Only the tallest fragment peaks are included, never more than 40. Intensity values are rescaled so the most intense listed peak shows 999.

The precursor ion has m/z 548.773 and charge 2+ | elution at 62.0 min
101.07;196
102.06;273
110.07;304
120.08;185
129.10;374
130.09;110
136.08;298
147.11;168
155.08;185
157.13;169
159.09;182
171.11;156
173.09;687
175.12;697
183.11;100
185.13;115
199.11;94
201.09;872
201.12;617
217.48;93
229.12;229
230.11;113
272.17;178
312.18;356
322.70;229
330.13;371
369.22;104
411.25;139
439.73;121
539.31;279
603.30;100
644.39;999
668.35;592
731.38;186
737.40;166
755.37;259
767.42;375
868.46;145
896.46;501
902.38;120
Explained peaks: 175.12 is y1, 312.18 is y2, 411.25 is y3, 539.31 is y4, 668.35 is y5, 767.42 is y6, 896.46 is y7, 201.09 is b2, 330.13 is b3, 439.73 is y7-H2O(2+), 173.09 is a2, 201.12 is int EV-CO, 229.12 is int EV, 101.07 is imm Q, 102.06 is imm E, 110.07 is imm H
Match: AEEVEQVHR (prob. 99%)
Mods: none
Elemental formula: C45H73N15O17
Calculated monoisotopic mass: 1095.5309 Da
Matched intensity: 58%
Cleavages seen: 7 of 8
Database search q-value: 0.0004
From protein: Apolipoprotein L2 (APOL2, Q9BQE5)
Residues: 103-111
Precursor neutral mass: 1095.531 Da
Order not shown by the fragments: A1-E2

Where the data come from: The sample is from Homo sapiens. Non-targeted proteomics of post-mortem brain tissue from Parkinson's disease patients with a GBA1 mutation, idiopathic Parkinson's disease patients and matched controls. The study asks how protein levels and pathways differ between these groups across five brain regions. Proteolysis was carried out with trypsin. Instrument: Q Exactive HF, HCD.